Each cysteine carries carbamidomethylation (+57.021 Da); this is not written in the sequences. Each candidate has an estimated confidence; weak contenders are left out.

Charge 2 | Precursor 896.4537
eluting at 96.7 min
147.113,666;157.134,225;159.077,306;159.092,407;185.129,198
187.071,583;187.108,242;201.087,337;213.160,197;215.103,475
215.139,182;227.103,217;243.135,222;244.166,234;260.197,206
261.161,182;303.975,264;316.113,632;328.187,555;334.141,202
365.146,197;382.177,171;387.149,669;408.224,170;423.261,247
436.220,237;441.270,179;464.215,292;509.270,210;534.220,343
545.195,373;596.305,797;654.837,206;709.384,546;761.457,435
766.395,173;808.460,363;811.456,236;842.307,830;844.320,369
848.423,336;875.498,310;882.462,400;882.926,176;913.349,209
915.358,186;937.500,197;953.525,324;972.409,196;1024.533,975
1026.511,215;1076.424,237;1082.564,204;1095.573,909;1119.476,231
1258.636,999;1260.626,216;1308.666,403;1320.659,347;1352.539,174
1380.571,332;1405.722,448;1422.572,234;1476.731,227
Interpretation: ALTDAGCN(deam)LNPLQYIK 0.80 / none of these 0.20
Precursor neutral mass: 1790.893 Da
Peak identities:
147.113  y1
157.134  a2
185.129  b2
260.197  y2
423.261  y3
761.457  y6
875.498  y7
1320.659  y11

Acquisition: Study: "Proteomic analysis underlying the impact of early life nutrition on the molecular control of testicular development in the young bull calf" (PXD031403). Source organism: Bos taurus. Sample details: material: testes parenchyma. The protease here was trypsin. Tandem mass spectra were obtained on Q Exactive by means of HCD fragmentation.